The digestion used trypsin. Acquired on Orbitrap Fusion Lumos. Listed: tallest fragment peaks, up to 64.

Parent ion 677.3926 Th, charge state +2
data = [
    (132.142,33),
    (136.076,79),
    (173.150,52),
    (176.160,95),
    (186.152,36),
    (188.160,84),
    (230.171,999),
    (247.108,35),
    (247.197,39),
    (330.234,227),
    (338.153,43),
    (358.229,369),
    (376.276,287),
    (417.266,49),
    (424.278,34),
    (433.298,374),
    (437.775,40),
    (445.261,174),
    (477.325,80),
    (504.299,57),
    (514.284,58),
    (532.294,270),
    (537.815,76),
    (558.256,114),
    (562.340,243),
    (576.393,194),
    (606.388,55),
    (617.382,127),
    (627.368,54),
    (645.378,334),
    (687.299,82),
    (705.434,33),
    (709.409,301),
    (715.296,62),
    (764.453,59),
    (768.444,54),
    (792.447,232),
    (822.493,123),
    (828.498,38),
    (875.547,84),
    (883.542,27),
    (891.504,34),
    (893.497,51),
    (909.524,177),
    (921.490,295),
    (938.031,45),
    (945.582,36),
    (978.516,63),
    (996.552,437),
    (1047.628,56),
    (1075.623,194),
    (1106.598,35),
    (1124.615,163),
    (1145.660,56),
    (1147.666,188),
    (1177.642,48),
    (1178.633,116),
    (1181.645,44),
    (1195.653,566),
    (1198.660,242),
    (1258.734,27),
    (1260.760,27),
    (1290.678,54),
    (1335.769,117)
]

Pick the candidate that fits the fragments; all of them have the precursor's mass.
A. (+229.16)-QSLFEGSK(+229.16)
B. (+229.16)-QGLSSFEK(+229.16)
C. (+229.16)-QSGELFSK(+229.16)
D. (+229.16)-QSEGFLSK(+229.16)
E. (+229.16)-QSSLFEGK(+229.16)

E, namely (+229.16)-QSSLFEGK(+229.16).

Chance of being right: 99%
Labelled peaks:
- y1, 376.276
- y2, 433.298
- y3, 562.340
- y4, 709.409
- y5, 822.493
- y6, 909.524
- y7, 996.552
- b1, 358.229
- b2, 445.261
- b3, 532.294
- b4, 645.378
- b5, 792.447
- b6, 921.490
- b7, 978.516
- b3-H2O, 514.284
- b4-H2O, 627.368
- a1, 330.234
- a2, 417.266
- a3, 504.299
- a4, 617.382
- a5, 764.453
- a6, 893.497
- tag ion, 230.171